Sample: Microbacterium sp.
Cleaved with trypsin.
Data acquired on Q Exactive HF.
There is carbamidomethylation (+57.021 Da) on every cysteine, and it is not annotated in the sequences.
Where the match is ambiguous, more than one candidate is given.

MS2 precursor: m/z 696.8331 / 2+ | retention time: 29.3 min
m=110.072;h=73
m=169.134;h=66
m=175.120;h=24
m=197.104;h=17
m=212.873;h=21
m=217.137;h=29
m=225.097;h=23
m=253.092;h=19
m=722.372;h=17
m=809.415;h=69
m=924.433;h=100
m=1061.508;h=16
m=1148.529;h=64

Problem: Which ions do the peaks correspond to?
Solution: 175.120 [y1 +R], 722.372 [y6], 809.415 [y7 +S], 924.433 [y8 +D], 1061.508 [y9 +H], 1148.529 [y10 +S], 217.137 [a2], 197.104 [SH-CO internal], 225.097 [SH internal], 253.092 [HD internal], 110.072 [immonium H]

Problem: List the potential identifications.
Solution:
* LMSHDSFTEVAR (near certain, 99%)

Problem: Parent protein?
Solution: Bifunctional (P)ppGpp synthetase/guanosine-3',5'-bis(Diphosphate) 3'-pyrophosphohydrolase (NMQ05_08710, A0ACD4BAH1, Microbacterium maritypicum), residues 534 to 545 (not unique: other genes encoding it, 1).

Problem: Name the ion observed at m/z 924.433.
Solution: The m/z 924.433 peak is y8, meaning the last 8 residues (DSFTEVAR), charge 1+.

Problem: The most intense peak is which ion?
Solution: The peak at m/z 924.433 is the ion y8, which here means the last 8 residues (DSFTEVAR), charge 1+.

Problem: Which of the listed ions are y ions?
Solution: y1, y6, y7, y8, y9 and y10.